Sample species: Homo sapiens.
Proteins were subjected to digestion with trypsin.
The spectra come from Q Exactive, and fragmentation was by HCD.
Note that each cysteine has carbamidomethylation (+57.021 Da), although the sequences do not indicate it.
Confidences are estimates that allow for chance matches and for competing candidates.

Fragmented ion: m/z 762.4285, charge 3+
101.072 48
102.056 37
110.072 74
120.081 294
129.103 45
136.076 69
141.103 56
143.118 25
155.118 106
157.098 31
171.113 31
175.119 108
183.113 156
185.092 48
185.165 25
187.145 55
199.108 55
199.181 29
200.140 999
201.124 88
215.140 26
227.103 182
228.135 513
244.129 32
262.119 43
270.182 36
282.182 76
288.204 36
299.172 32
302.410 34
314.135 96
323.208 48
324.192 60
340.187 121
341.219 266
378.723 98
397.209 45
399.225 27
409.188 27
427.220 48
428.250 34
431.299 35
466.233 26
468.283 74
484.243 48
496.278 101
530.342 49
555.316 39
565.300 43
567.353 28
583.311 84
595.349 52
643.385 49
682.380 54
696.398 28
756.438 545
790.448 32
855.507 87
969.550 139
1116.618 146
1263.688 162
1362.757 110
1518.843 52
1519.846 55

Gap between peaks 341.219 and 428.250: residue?
A residue mass of 87.032, that of serine (S), matches the observed gap of 87.031.

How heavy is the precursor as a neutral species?
Neutral mass = 3 × (m/z − 1.00728) = 2284.264 Da.

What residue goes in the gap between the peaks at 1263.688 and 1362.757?
The distance between the peaks is 99.069, which fits the residue mass of valine (V), 99.068.

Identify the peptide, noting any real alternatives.
NLISPELGVVFFNVPEK(gg)LR [99%]

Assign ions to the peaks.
{"102.056": "Imm-E", "120.081": "Imm-F", "129.103": "int. GV-CO", "143.118": "int. LG-CO", "157.098": "int. GV", "171.113": "int. LG", "175.119": "y1", "183.113": "int. IS-H2O", "185.092": "int. SP", "199.108": "int. PE-CO", "200.140": "a2", "201.124": "int. IS", "227.103": "int. PE", "228.135": "b2", "262.119": "int. FN", "270.182": "int. LGV", "288.204": "y2", "314.135": "int. SPE", "323.208": "b3-H2O", "324.192": "b3-NH3", "340.187": "int. PEL", "341.219": "b3", "378.723": "y5++", "397.209": "int. PELG", "399.225": "int. ELGV", "409.188": "int. FFN", "427.220": "int. ISPE", "428.250": "b4", "496.278": "int. PELGV", "530.342": "y3", "595.349": "int. PELGVV", "756.438": "y5", "855.507": "y6", "969.550": "y7", "1116.618": "y8", "1263.688": "y9", "1362.757": "y10", "1518.843": "y12", "1519.846": "y12 M+1"}

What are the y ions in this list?
y1, y2, y3, y5, y6, y7, y8, y9, y10 and y12.